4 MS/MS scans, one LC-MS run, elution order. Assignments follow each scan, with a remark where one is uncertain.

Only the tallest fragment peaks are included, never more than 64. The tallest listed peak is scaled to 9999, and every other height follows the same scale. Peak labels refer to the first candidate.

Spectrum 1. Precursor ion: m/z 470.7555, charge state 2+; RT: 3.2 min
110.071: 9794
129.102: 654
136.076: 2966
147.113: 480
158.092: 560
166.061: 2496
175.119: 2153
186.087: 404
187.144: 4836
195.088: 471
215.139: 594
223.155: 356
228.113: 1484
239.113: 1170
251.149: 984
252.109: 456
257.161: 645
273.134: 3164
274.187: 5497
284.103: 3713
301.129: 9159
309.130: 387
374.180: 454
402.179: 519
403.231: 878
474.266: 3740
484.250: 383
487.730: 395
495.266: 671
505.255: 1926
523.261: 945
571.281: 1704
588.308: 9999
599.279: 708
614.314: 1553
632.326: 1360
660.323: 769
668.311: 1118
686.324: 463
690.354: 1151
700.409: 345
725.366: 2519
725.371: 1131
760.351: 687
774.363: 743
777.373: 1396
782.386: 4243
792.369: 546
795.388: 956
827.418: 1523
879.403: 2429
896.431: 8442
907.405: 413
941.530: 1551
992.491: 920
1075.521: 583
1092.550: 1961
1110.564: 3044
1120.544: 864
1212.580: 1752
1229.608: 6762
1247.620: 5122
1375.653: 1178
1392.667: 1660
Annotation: no ion series assigned
Top hit: no reliable match

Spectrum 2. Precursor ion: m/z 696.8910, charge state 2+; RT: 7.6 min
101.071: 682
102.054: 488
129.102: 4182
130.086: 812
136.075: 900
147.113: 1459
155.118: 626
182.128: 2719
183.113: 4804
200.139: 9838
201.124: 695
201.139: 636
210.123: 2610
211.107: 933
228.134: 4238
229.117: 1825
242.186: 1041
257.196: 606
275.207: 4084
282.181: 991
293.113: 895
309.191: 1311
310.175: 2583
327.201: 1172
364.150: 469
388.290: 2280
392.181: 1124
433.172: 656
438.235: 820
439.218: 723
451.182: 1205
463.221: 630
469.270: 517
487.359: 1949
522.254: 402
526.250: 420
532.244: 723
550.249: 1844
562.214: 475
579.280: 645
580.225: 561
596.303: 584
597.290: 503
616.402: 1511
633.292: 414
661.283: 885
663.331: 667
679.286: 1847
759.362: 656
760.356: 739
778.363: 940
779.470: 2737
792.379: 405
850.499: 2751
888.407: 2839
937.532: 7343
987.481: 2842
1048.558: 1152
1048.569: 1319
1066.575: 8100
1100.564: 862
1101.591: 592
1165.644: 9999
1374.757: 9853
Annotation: no ion series assigned
Top hit: no reliable match

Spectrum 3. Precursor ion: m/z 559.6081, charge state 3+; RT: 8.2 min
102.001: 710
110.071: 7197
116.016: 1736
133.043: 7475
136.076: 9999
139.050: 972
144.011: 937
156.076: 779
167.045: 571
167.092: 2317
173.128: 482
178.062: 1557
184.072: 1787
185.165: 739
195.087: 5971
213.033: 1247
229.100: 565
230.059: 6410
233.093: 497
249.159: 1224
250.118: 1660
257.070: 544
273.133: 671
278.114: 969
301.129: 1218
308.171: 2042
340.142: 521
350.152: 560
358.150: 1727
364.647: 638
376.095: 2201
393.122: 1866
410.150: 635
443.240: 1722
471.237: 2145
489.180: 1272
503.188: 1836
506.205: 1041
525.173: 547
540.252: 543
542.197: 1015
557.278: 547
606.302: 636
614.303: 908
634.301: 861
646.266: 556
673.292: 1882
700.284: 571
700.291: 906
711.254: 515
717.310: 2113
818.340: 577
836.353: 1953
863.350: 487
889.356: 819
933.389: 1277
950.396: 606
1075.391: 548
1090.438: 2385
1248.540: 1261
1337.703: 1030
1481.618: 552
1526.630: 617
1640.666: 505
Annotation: no ion series assigned
Top hit: none found

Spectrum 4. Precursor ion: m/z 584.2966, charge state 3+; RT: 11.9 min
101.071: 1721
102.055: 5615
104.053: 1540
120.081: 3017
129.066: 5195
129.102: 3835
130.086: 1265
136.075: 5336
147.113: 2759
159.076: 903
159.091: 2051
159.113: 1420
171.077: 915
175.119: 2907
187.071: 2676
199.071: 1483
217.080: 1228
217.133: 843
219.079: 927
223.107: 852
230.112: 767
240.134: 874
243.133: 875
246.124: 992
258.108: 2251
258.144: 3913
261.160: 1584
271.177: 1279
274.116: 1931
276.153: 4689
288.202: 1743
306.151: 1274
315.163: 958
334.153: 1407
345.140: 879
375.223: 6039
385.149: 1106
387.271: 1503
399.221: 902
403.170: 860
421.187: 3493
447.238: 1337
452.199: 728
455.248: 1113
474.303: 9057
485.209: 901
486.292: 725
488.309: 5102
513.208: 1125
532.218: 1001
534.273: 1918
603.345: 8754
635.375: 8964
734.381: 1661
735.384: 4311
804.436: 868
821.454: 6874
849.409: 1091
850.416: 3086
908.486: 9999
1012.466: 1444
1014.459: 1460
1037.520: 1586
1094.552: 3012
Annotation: no ion series assigned
Top hit: no confident match

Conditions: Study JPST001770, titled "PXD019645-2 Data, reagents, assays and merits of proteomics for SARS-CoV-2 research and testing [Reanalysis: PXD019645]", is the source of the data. The proteins underwent trypsin digestion. Spectra from Orbitrap Fusion Lumos.